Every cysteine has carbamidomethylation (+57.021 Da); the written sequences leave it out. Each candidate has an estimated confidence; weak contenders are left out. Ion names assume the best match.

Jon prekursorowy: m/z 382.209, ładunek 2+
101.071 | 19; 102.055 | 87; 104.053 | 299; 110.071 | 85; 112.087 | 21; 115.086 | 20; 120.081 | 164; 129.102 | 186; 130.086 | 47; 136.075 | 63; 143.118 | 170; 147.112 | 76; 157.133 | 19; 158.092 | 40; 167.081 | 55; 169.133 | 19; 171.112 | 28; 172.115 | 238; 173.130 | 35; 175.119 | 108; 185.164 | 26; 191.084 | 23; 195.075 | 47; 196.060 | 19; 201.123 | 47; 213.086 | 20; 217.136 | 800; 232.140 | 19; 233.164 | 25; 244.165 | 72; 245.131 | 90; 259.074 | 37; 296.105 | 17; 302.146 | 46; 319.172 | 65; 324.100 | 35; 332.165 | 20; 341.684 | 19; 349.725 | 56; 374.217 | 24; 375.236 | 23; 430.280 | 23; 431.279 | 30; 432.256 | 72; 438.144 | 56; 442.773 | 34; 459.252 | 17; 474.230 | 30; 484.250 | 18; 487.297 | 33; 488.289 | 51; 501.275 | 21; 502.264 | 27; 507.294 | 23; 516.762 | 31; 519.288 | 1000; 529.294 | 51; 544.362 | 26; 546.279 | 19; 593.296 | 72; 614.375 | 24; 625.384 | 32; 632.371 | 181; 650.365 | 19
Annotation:
ion	m/z
y1	175.119
y2	232.140
y3	319.172
y4	432.256
y5	519.288
y6	632.371
b2	245.131
b3	332.165
y1-NH3	158.092
y3-NH3	302.146
y5-H2O	501.275
y5-NH3	502.264
a2	217.136
IS internal	201.123
imm(M)	104.053
imm(R-NH3)	112.087
Sequences that fit:
- MISLSGR, probability 99%
PTMs: none
Elemental formula: C31H58N10O10S
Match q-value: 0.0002

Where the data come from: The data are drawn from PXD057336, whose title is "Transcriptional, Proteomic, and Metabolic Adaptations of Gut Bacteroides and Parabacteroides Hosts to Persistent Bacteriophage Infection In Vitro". The digest was prepared with trypsin. The spectra come from Orbitrap Exploris 480, and fragmentation was by HCD.